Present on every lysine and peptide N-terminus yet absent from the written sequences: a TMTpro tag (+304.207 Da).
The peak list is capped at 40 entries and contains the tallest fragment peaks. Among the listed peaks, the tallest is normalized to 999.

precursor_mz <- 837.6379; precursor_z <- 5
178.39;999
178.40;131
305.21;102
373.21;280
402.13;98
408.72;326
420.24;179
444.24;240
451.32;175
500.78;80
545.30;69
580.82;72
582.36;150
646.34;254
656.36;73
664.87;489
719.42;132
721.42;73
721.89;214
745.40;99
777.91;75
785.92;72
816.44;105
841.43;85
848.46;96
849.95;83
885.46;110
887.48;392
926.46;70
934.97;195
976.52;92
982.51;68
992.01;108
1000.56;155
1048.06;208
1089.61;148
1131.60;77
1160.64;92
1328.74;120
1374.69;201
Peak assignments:
y1	451.32
y2	582.36
y3	719.42
y4	848.46
y5	976.52
y6	1089.61
y6^2	545.30
y7	1160.64
y7^2	580.82
y9	1328.74
y9^2	664.87
y10^2	721.89
y11^2	785.92
y12^2	849.95
y13^2	885.46
b1	420.24
b3	646.34
b4	745.40
b5	816.44
b6	887.48
b7	1000.56
b8	1131.60
b10	1374.69
y9-NH3^2	656.36
y12-NH3^2	841.43
tag ion	305.21
Peptide call: DPEVAAIMQDPVM(ox)QSILQQAQQNPAALQEHMK
Probability correct: 99%
Could also be: none
Mods: oxidation on M13; Molecular formula: C167[13C]14H297N45[15N]4O57S3; Explained intensity: 57%; Cleavages seen: 20 of 31; Protein match: Heat shock protein STI1 (STI1, P15705); Location: 537-568; Protein's organism: Saccharomyces cerevisiae; Residues whose order the peaks leave open: P2-E3, Q9-D10, P11-Q19, P24-A25

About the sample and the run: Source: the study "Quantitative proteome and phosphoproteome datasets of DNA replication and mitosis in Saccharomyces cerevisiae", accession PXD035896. The sample is from Saccharomyces cerevisiae. Sample details: strain: W303; material: cells; genotype: wild type; medium: YEPD (yeast extract, peptone, glucose); method: TMT isobaric labelling. Proteins were subjected to digestion with trypsin. Fragmentation was done with HCD.